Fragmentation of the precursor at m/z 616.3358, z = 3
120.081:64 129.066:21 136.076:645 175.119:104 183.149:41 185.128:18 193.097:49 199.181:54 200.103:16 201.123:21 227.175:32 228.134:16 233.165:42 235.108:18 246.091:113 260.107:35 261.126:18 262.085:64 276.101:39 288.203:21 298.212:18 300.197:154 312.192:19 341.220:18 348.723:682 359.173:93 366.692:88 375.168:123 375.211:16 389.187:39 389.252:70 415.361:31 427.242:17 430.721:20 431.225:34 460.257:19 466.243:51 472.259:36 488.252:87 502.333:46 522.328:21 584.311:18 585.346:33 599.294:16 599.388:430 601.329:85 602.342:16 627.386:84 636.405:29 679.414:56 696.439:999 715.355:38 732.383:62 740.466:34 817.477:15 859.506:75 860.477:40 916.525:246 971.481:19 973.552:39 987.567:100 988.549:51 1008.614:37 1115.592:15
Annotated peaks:
129.066: int(AG)
136.076: immonium Y
175.119: y1
199.181: int(LI-CO)
200.103: int(QA)
227.175: int(LI)
228.134: int(NL)
260.107: int(MQ)
262.085: b2
288.203: y2
300.197: y5²⁺
312.192: int(PIT)
341.220: int(NLI)
348.723: y6²⁺
375.168: b3
389.252: y3
460.257: a4
488.252: b4
502.333: y4
522.328: int(PPITI)
584.311: b5-NH3
599.388: y5
679.414: y6-NH3
696.439: y6
715.355: b6-NH3
732.383: b6
859.506: y7
916.525: y8
987.567: y9
Leading candidate: M[Oxidation]NLILMQAGYPPITIR (confidence 90%) / MNLILM[Oxidation]QAGYPPITIR (confidence 10%)
The fragments leave the site open.
PTMs: oxidation on M1 | Calculated mass: 1845.9845 Da | Source protein: Protein adenylyltransferase FICD (FICD, Q9BVA6) | Residues: 377-392 | Residues the ladder does not order: M1-N2, L5-M6

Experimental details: Sample organism: Homo sapiens. The sample: method: LC-MS/MS Q Exactive. The method of fragmentation was HCD.